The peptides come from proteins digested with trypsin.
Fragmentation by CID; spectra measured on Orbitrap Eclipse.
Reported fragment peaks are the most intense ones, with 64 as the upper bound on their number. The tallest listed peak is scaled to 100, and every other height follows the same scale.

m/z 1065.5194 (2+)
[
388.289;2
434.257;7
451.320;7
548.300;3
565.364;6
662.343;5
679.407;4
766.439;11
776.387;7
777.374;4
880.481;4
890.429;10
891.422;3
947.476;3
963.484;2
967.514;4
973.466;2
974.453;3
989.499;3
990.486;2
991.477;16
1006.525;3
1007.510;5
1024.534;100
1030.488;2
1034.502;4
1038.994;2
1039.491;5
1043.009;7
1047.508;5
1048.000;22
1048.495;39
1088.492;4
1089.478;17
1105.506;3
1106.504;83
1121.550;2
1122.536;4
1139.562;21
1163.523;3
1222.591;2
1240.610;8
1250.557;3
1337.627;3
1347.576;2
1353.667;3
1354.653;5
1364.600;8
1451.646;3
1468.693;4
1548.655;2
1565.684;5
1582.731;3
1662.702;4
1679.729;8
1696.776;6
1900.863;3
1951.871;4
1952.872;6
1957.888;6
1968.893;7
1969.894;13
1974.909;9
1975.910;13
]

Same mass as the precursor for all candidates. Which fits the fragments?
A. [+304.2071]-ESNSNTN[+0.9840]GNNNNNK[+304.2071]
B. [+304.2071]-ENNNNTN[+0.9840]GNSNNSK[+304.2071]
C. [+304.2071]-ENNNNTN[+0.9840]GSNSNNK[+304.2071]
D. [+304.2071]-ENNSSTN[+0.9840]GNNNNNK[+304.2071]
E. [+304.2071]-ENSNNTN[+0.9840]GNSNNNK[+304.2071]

Choose C, [+304.2071]-ENNNNTN[+0.9840]GSNSNNK[+304.2071]. b and y ions matched in the spectrum: 8 for A, 20 for B, 25 for C, 12 for D and 12 for E.

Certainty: high, 99%
Ions assigned:
1024.534	y7
1106.504	b7
1139.562	y8
1089.478	b7-NH3
991.477	b6
766.439	y4
890.429	b5
1364.600	b10
1679.729	b13
1240.610	y9
451.320	y1
776.387	b4
434.257	b1
1696.776	y13
565.364	y2
662.343	b3
1354.653	y10
1007.510	y7-NH3
1565.684	b12
880.481	y5
1468.693	y11
967.514	y6
679.407	y3
1088.492	b7-H2O
1662.702	b13-NH3
1122.536	y8-NH3
1337.627	y10-NH3
1582.731	y12
1163.523	b8
1006.525	y7-H2O
1250.557	b9
974.453	b6-NH3
548.300	b2
973.466	b6-H2O
1548.655	b12-NH3
1121.550	y8-H2O
1222.591	y9-H2O
963.484	a6
1347.576	b10-NH3